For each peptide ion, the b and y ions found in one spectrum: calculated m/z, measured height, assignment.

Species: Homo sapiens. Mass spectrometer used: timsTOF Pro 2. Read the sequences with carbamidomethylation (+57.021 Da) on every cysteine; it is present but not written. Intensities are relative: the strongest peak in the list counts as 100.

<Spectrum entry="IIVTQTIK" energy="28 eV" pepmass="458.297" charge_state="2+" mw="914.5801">
<masses>361.245 489.303 590.351 689.419 802.503</masses>
<heights>23 36 26 100 23</heights>
<ion>"y3" "y4" "y5" "y6" "y7"</ion>
</Spectrum>

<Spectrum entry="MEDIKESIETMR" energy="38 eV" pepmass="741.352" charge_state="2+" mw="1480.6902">
<masses>376.117 407.207 489.201 536.250 649.334 736.366 746.339 865.408 993.503 1075.498 1106.587 1221.614</masses>
<heights>100 86 76 51 83 96 18 74 69 64 80 38</heights>
<ion>"b3" "y3" "b4" "y4" "y5" "y6" "b6" "y7" "y8" "b9" "y9" "y10"</ion>
</Spectrum>

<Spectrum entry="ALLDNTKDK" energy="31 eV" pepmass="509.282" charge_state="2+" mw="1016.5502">
<masses>491.282 527.282 605.325 720.352 833.436 871.452 946.520</masses>
<heights>48 69 75 70 100 42 59</heights>
<ion>"y4" "b5" "y5" "y6" "y7" "b8" "y8"</ion>
</Spectrum>

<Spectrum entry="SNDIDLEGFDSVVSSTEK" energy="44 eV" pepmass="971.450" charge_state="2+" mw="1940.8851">
<masses>317.109 377.203 430.193 464.235 545.220 551.267 650.336 658.304 749.404 787.347 836.436 844.368 951.463 991.437 1098.531 1106.464 1155.553 1193.496 1284.595 1292.564 1391.633 1397.679 1512.706</masses>
<heights>70 41 52 100 76 40 40 44 35 46 22 27 45 35 23 26 34 27 19 15 41 17 40</heights>
<ion>"b3" "y3" "b4" "y4" "b5" "y5" "y6" "b6" "y7" "b7" "y8" "b8" "y9" "b9" "y10" "b10" "y11" "b11" "y12" "b12" "b13" "y13" "y14"</ion>
</Spectrum>

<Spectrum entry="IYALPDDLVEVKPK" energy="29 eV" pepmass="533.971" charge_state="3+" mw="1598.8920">
<masses>244.166 277.155 348.192 372.261 461.276 471.329 570.319 600.372 626.861 662.380 678.874 699.440 743.911 788.383 812.524 901.467 927.551 1042.578 1139.631 1228.646</masses>
<heights>37 33 43 32 29 29 100 89 47 39 37 29 46 35 26 35 20 5 44 21</heights>
<ion>"y2" "b2" "b3" "y3" "b4" "y4" "y10(2+)" "y5" "y11(2+)" "y12(2+)" "b12(2+)" "y6" "y13(2+)" "b7" "y7" "b8" "y8" "y9" "y10" "b11"</ion>
</Spectrum>

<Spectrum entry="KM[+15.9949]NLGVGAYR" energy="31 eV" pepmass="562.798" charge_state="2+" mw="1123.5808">
<masses>276.138 466.241 565.309 622.331 659.354 716.376 735.415 849.458 996.493</masses>
<heights>100 34 35 39 75 60 29 67 33</heights>
<ion>"b2" "y4" "y5" "y6" "b6" "b7" "y7" "y8" "y9"</ion>
</Spectrum>